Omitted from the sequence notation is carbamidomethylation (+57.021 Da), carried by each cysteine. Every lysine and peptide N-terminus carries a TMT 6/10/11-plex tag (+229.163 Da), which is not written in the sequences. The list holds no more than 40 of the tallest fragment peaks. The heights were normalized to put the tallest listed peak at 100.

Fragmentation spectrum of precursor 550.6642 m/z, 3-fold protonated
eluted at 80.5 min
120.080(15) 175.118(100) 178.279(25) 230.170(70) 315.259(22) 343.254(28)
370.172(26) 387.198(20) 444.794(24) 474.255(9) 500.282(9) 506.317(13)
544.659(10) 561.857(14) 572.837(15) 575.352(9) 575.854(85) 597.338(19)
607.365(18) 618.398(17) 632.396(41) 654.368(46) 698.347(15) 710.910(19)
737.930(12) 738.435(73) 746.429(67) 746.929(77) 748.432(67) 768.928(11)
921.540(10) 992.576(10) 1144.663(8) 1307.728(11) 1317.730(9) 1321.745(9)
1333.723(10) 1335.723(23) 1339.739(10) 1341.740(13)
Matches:
#1 IYTWKIPDR: 99%
Monoisotopic mass: 1648.9707 Da
Matched intensity: 55%
Backbone bonds with an ion: 6 of 8
Precursor neutral mass: 1648.971 Da
Interpreted peaks: {"175.118": "y(1)", "575.854": "b(5)++", "738.435": "b(8)++", "230.170": "cleaved tag", "654.368": "y(8)++", "632.396": "b(6)++", "343.254": "b(1)", "370.172": "y(3)-NH3", "315.259": "a(1)", "387.198": "y(3)", "607.365": "b(3)", "572.837": "y(7)++", "506.317": "b(2)", "1307.728": "y(8)", "544.659": "prec-H2O+++", "500.282": "y(4)", "1144.663": "y(7)"}

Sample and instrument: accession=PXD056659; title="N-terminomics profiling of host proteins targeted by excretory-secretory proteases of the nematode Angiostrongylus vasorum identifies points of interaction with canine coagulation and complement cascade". Organisms in this study: Canis lupus familiaris and Angiostrongylus vasorum. The sample: material: serum; health: healthy; tmt channels: Angiostrongylus vasorum ESP-treated and PBS control, 5 dogs each; extract: post-polymer N-terminal peptides (TAILS). The enzyme used for digestion was trypsin. For these measurements the instrument was Orbitrap Fusion Lumos and fragmentation was done by HCD.